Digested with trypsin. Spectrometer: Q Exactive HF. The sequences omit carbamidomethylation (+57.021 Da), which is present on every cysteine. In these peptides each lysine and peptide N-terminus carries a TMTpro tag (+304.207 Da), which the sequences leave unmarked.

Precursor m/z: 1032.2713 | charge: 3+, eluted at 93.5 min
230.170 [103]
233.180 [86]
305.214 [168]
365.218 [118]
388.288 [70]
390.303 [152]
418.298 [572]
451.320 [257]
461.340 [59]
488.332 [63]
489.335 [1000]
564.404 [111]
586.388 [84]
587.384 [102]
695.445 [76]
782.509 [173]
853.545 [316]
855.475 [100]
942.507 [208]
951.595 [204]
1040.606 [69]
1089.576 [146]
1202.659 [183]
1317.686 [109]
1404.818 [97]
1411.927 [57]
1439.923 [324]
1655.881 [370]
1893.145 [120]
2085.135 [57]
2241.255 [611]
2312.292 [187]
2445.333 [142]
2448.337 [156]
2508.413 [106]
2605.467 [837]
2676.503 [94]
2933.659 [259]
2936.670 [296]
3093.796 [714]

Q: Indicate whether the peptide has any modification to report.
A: The answer is no.

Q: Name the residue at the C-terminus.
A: Lysine, K.

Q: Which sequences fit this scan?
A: LAPPVAPGKPQLDLFSCMLK [0.99]

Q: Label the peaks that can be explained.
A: 489.335 -> b2, 418.298 -> b1, 1655.881 -> y11, 1439.923 -> b9, 853.545 -> b6, 451.320 -> y1, 942.507 -> y5, 1202.659 -> y7, 782.509 -> b5, 305.214 -> cleaved tag, 390.303 -> a1, 1089.576 -> y6, 1893.145 -> b13, 365.218 -> internal-APPV, 564.404 -> y2, 1317.686 -> y8, 587.384 -> internal-PGK, 855.475 -> y4, 586.388 -> b3, 695.445 -> y3, 461.340 -> a2, 1411.927 -> a9

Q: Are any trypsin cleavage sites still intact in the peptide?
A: None were missed.

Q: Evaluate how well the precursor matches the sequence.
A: The error is +0.5 ppm relative to the theoretical m/z of 1032.2708.